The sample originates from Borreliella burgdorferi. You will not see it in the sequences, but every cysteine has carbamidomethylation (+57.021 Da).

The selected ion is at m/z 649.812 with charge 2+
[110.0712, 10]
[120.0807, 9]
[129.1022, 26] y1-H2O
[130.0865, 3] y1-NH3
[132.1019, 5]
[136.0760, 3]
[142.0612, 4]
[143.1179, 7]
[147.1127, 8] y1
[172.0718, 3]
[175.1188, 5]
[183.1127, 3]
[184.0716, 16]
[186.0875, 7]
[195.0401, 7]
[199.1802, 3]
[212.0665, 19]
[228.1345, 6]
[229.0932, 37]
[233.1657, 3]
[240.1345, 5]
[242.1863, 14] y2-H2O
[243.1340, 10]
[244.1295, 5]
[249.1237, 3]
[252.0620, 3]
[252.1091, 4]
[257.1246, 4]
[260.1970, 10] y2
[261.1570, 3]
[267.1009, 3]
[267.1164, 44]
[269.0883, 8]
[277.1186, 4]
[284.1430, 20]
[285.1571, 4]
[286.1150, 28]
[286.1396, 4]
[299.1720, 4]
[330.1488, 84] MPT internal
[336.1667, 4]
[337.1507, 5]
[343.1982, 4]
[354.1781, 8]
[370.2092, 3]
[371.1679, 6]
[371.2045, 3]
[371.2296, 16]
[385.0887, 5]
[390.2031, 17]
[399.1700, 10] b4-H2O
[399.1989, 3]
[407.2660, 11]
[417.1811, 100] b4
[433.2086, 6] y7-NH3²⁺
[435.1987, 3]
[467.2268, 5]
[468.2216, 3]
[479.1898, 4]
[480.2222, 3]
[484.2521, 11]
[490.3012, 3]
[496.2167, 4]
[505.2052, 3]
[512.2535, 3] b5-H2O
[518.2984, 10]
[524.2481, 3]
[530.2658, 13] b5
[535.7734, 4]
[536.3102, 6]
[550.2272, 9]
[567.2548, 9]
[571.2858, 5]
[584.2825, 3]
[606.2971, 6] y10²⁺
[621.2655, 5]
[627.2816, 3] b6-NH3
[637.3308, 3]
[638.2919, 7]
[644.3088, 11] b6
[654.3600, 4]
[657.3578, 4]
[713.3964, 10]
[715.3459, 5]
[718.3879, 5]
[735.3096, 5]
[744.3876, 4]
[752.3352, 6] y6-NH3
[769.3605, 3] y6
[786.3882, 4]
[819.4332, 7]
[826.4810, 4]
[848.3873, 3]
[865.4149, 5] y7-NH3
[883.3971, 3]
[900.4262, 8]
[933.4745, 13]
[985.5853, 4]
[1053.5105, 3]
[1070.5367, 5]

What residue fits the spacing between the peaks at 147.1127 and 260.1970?
The distance between the peaks is 113.0843, which fits the residue mass of leucine or isoleucine (L/I), 113.0841.

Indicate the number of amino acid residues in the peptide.
11 amino acid residues.

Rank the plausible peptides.
SMPTINS[Phospho]LDLK
P(correct): 0.95